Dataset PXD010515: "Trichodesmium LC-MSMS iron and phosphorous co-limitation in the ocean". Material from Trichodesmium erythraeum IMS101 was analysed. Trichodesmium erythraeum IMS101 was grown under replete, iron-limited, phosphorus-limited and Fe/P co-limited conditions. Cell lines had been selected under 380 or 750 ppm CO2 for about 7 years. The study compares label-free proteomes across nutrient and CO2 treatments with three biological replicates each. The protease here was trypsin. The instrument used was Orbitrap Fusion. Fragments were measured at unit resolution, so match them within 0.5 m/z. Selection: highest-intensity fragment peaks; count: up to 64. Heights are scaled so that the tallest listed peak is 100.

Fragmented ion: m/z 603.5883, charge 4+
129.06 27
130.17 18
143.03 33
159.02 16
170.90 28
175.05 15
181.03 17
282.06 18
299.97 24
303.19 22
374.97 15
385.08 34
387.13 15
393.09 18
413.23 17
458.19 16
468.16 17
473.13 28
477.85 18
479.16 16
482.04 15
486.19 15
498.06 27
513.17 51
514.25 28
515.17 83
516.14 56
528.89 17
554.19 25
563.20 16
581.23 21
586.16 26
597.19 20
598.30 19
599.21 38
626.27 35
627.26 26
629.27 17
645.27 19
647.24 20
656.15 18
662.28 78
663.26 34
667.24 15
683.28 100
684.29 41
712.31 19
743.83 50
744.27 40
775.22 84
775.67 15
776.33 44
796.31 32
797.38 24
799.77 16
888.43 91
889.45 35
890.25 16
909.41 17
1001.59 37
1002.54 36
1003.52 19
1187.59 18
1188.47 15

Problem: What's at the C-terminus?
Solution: Residue: lysine (K).

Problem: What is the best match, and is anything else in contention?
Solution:
- GLKPTGEIEPTTWLLLFPDRK | 99%

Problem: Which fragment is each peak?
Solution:
- y1-H2O, 129.06
- a2, 143.03
- immonium W, 159.02
- b2, 170.90
- b3-NH3, 282.06
- y2, 303.19
- b5-H2O, 479.16
- y4, 515.17
- b6, 554.19
- p-H2O++++, 599.21
- y5-NH3 or y10++, 645.27
- y5, 662.28
- y5 iso1, 663.26
- b7, 683.28
- b7 iso1, 684.29
- y12++, 743.83
- y6, 775.22
- b8, 796.31
- y7, 888.43
- y7 iso1, 889.45
- y8, 1001.59
- y9, 1187.59
- y9 iso1, 1188.47

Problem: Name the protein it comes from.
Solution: Peptidoglycan-binding domain 1 (Tery_1959, Q113W2), residues 157 to 177.

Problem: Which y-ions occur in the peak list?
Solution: y2, y4, y5, y6, y7, y8, y9 and y12.

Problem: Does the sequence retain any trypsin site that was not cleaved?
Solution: 1, C-terminal to R20.

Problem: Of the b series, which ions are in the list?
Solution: b2, b6, b7 and b8.